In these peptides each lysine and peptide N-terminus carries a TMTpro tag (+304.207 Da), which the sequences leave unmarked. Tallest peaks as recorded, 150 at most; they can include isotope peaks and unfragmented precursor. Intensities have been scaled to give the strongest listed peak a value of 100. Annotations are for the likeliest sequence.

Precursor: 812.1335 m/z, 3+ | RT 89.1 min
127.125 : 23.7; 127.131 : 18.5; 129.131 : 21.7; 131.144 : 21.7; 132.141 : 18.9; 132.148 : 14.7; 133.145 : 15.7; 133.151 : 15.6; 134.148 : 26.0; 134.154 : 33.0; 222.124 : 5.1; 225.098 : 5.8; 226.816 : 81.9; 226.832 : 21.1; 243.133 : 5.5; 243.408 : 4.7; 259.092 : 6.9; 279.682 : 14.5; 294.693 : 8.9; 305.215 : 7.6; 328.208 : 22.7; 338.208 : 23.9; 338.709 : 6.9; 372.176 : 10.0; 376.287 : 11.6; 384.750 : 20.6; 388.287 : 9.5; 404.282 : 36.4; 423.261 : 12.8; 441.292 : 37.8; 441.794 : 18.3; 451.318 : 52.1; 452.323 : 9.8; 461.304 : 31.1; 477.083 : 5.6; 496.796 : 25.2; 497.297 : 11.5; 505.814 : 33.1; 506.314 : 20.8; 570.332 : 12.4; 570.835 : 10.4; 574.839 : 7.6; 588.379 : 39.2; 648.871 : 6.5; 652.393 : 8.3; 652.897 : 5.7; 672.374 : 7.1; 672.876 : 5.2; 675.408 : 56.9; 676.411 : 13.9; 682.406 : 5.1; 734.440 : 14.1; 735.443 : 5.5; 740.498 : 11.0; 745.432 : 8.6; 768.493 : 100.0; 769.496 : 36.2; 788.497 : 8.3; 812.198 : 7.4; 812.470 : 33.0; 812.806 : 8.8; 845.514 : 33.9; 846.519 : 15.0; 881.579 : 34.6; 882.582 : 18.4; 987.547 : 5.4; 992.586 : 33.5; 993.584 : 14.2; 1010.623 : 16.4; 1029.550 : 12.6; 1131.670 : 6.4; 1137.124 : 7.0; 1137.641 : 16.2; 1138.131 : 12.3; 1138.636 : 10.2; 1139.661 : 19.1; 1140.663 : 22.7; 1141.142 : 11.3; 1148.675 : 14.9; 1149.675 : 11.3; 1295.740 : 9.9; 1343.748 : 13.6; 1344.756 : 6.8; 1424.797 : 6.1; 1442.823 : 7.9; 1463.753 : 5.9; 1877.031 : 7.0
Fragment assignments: 451.318 [y1 +K]; 588.379 [y2 +H]; 294.693 [y2^2+]; 675.408 [y3 +S]; 338.208 [y3^2+]; 788.497 [y4 +I]; 845.514 [y5 +G]; 423.261 [y5^2+]; 992.586 [y6 +F]; 496.796 [y6^2+]; 1148.675 [y8 +GV]; 574.839 [y8^2+]; 1295.740 [y9 +F]; 1424.797 [y10 +E]; 1877.031 [y14]; 987.547 [y15^2+ +P]; 404.282 [b1 +V]; 461.304 [b2 +G]; 768.493 [b5 +PPI]; 881.579 [b6 +I]; 1010.623 [b7 +E]; 1139.661 [b8 +E]; 1343.748 [b10 +FG]; 1442.823 [b11 +V]; 376.287 [a1]; 740.498 [a5]; 225.098 [internal SH]; 243.133 [internal IE]; 259.092 [internal EE]; 372.176 [internal IEE]; 305.215 [cleaved tag]; 127.125 [tag reporter]; 127.131 [tag reporter]; 129.131 [tag reporter]; 131.144 [tag reporter]; 132.141 [tag reporter]; 132.148 [tag reporter]; 133.145 [tag reporter]; 133.151 [tag reporter]; 134.148 [tag reporter]; 134.154 [tag reporter]; 338.709 [y3^2+ M+1]; 452.323 [y1 M+1]; 497.297 [y6^2+ M+1]; 676.411 [y3 M+1]; 769.496 [b5 M+1]; 846.519 [y5 M+1]; 882.582 [b6 M+1]; 993.584 [y6 M+1]; 1140.663 [b8 M+1]; 1149.675 [y8 M+1]; 1344.756 [b10 M+1]
ID: VGPPIIEEFGVFGISHK [secure]
Mods: only the fixed ones | Monoisotopic mass: 2433.3917 Da | Protein: ABC transporter, periplasmic amino acid-binding protein (Bd2450, Q6MKE6) | Taxon: Bdellovibrio bacteriovorus | Neutral mass: 2433.379 Da | Residues the ladder does not order: P4-I5

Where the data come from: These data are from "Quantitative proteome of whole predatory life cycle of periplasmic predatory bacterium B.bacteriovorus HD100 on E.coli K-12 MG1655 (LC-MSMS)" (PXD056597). Sample from Bdellovibrio bacteriovorus HD100. Recorded for this sample: strain: HD100 and K-12 MG1655; material: cell pellet; genotype: wild type; medium: Ca/HEPES buffer. The digestion used trypsin. The instrument in this experiment was Orbitrap Fusion Lumos.